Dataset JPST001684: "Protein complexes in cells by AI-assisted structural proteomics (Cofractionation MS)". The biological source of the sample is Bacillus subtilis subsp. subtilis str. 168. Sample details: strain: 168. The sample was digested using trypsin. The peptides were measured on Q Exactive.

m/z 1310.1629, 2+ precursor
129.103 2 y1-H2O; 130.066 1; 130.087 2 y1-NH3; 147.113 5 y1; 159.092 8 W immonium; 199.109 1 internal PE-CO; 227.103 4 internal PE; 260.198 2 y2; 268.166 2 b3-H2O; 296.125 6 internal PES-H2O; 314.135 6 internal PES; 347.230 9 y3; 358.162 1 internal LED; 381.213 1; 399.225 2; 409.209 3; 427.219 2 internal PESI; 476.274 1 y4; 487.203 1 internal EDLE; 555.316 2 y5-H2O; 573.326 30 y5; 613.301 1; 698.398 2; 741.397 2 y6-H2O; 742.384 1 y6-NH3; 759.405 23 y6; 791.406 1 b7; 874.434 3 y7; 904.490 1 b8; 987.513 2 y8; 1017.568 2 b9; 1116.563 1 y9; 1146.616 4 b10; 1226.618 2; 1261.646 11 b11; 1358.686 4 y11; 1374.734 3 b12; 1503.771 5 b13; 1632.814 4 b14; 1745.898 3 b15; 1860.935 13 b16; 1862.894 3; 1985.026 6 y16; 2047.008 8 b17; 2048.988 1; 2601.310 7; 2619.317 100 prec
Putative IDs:
1. ITAYADRLLEDLEELDWPESIK (prob. 99%)
Modifications: none
Calculated monoisotopic mass: 2618.3116 Da
Matched intensity: 92%
Cleavages seen: 16 of 21
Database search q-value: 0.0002
Taxon: Bacillus subtilis
Measured neutral mass: 2618.311 Da